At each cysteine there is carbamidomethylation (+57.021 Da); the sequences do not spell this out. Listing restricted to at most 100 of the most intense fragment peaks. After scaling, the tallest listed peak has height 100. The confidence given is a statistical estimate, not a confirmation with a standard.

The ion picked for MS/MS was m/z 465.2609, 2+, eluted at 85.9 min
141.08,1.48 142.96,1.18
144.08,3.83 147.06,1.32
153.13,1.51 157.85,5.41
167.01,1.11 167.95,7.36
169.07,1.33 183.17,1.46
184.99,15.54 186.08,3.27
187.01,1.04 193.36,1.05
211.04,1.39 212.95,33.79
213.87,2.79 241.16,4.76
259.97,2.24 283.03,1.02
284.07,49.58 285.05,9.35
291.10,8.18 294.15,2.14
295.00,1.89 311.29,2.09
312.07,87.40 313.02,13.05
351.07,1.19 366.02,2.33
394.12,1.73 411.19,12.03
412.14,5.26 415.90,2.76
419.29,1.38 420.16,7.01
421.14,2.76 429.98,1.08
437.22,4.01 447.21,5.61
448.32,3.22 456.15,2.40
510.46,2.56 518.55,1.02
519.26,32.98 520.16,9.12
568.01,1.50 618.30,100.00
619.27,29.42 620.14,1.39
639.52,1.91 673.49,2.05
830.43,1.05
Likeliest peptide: not identified
Observed mass: 928.507 Da

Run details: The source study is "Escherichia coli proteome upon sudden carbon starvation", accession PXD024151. Taxonomy: Escherichia coli. Sample details: material: cells. Cleavage enzyme: trypsin. Tandem mass spectra were obtained on LTQ Orbitrap Elite by means of CID fragmentation. MS2 resolution: low (0.5 m/z tolerance).